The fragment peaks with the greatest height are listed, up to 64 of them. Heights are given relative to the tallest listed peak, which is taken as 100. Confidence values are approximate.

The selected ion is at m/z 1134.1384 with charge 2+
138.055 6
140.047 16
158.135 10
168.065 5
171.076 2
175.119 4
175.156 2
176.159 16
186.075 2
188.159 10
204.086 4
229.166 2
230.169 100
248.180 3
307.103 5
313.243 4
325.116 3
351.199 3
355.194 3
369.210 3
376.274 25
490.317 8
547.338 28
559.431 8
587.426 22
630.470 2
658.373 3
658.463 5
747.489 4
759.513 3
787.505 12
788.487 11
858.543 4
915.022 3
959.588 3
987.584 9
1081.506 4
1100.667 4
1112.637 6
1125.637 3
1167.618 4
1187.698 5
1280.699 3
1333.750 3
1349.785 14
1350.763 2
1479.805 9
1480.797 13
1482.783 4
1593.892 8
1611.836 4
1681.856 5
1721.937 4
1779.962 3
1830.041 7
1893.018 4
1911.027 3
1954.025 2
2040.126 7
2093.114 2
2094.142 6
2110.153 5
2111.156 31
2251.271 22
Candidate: [+229.1629]-K[+229.1629]AEAELSYELQGNK[+229.1629] 90%
PTMs: a TMT 6/10/11-plex tag on the N-terminus, a TMT 6/10/11-plex tag on K1 and a TMT 6/10/11-plex tag on K14
Chemical formula: C92[13C]12H170N21[15N]3O31
Precursor error: -6.8 ppm
Share of listed intensity explained: 53%
Cleavages seen: 12 of 13
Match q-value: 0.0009
Source protein: Band 7 domain-containing protein (NEMVEDRAFT_v1g189130, A7SF43)
Position in protein: 234-247
Protein's organism: Nematostella vectensis
Observed mass: 2266.262 Da
Ions assigned: y1 = 376.274, y2 = 490.317, y3 = 547.338, y5 = 788.487, y8 = 1167.618, y9 = 1280.699, b1 = 587.426, b2 = 658.463, b3 = 787.505, b4 = 858.543, b5 = 987.584, b6 = 1100.667, b7 = 1187.698, b8 = 1350.763, b9 = 1479.805, y4-NH3 = 658.373, a1 = 559.431, a2 = 630.470, a3 = 759.513, a5 = 959.588, precursor-NH3++ = 1125.637, intact tag = 230.169, b9 iso1 = 1480.797

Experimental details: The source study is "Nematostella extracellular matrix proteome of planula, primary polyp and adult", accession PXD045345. The analysed material came from Nematostella vectensis. The sample: material: decellularized mesoglea (extracellular matrix). The proteins underwent trypsin digestion. Measured on Q Exactive.